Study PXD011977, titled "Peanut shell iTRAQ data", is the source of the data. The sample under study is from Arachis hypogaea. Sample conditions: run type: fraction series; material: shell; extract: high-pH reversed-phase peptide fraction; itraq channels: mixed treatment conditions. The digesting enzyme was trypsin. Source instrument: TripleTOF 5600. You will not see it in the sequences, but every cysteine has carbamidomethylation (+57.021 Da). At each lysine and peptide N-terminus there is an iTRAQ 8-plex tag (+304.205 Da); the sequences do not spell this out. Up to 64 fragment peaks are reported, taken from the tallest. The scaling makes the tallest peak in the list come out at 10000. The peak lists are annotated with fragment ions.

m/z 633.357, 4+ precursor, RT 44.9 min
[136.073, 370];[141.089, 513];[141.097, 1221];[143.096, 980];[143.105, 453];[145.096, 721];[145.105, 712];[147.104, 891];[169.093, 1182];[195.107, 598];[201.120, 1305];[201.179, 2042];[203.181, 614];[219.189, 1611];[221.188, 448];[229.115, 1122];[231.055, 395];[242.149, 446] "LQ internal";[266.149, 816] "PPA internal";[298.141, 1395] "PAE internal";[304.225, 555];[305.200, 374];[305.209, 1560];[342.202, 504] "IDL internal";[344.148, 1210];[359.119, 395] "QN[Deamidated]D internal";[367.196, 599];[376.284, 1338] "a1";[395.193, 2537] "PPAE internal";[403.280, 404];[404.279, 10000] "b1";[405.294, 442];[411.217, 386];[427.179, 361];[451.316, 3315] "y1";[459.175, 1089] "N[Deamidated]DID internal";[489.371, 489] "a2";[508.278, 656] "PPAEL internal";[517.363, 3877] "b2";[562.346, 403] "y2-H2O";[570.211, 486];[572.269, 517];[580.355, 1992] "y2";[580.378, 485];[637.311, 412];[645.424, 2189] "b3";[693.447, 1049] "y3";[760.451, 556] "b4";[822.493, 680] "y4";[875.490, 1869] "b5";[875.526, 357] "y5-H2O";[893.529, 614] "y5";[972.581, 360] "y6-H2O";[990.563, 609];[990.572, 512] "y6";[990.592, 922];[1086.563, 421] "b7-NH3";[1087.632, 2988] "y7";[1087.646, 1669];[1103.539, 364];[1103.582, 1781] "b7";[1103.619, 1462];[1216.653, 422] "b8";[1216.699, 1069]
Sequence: VLQN[Deamidated]DIDLLNPPAELEK (98%)
Mods: deamidation on N4 | Monoisotopic mass: 2529.4151 Da | Backbone bonds with an ion: 14 of 16 | Order not fixed by the main ion series: I6-D7, L9-N10